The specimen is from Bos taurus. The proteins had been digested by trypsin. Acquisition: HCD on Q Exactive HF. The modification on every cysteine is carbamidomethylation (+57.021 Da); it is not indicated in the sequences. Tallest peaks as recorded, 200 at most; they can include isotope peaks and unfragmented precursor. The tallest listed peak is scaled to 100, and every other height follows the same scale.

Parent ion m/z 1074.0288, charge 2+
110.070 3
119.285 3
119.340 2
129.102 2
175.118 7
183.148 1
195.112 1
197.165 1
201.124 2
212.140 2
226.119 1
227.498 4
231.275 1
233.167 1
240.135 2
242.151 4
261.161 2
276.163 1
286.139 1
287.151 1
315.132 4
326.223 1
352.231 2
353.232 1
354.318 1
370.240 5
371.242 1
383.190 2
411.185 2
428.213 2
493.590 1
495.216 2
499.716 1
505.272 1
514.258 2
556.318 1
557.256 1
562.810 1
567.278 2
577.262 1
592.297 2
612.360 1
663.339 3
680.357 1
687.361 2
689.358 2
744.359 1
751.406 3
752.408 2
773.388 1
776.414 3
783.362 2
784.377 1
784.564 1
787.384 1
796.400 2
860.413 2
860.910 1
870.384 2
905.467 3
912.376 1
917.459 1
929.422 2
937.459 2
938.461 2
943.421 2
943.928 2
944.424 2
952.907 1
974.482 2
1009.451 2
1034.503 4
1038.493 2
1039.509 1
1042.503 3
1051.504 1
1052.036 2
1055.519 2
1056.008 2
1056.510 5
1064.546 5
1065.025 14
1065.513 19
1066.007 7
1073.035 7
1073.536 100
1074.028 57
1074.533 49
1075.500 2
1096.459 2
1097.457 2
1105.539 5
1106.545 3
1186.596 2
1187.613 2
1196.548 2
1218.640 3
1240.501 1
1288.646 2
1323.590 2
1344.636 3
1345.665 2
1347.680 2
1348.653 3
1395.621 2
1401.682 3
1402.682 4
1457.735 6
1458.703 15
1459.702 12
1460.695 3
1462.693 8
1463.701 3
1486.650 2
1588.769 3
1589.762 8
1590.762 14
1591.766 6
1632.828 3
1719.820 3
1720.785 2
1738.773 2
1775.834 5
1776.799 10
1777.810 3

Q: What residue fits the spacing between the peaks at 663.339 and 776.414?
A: Gap of 113.075 observed, consistent with residue mass 113.084 for leucine or isoleucine (L/I).

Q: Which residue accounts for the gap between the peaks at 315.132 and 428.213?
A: The match is leucine or isoleucine (L/I): gap 113.081, residue mass 113.084.

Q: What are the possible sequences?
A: QADLEKDELAEELASSVSGR [0.99]

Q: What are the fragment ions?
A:
1074.028  precursor++
1074.533  precursor++ M+1
1065.513  precursor-NH3++
1065.025  precursor-H2O++
1590.762  y15
1462.693  y14
1066.007  precursor-NH3++ M+1
175.118  y1
1591.766  y15 M+1
1105.539  y11
1034.503  y10
315.132  b3
1463.701  y14 M+1
1218.640  y12
663.339  y7
905.467  y9
1719.820  y16
1106.545  y11 M+1
776.414  y8
1042.503  b9
1347.680  y13
929.422  b8
592.297  y6
428.213  b4
974.482  y18++
860.413  y16++
783.362  b7-NH3
411.185  b4-NH3
912.376  b8-NH3
787.384  y15-NH3++
860.910  y16++ M+1
557.256  b5
505.272  y5

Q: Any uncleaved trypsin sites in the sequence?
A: Cleavage was missed after K6, for a total of 1.

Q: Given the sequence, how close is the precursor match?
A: Calc. m/z 1074.0268, error +1.9 ppm.